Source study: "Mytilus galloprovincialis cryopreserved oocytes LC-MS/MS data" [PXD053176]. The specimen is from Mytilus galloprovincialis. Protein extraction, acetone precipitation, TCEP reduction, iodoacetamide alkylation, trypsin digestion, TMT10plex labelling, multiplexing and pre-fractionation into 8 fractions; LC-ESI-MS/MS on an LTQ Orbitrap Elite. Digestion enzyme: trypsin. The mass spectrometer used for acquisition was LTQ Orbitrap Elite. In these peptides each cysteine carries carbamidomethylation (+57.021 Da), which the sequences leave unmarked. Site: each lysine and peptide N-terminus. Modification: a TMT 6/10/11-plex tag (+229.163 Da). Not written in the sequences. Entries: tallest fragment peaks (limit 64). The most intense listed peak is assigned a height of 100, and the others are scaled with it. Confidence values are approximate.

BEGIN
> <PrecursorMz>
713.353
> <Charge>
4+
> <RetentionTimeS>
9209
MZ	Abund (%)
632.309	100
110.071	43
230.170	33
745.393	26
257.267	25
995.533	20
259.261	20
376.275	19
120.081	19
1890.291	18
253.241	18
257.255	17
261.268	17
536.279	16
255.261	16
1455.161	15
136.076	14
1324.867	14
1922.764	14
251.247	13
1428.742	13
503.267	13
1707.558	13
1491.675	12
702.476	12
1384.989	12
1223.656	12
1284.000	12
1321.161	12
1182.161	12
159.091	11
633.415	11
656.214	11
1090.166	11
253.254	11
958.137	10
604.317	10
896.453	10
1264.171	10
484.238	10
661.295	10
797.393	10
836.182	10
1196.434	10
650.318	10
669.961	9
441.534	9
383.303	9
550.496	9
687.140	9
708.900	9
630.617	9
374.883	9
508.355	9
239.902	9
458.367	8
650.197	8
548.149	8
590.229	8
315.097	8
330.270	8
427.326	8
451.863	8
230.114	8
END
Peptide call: DTGEITQDTDWHNIVVFNPYTR (very likely)
Modified residues: only the fixed ones; Cleavages seen: 9 of 21; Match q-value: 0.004; Observed mass: 2849.383 Da
Labelled peaks: 632.309: b4, 110.071: immonium H, 230.170: tag ion, 745.393: b5, 995.533: y8, 120.081: immonium F, 536.279: y4, 136.076: immonium Y, 503.267: b3, 1491.675: b11, 159.091: immonium W, 604.317: a4, 896.453: y7, 797.393: y6, 650.318: y5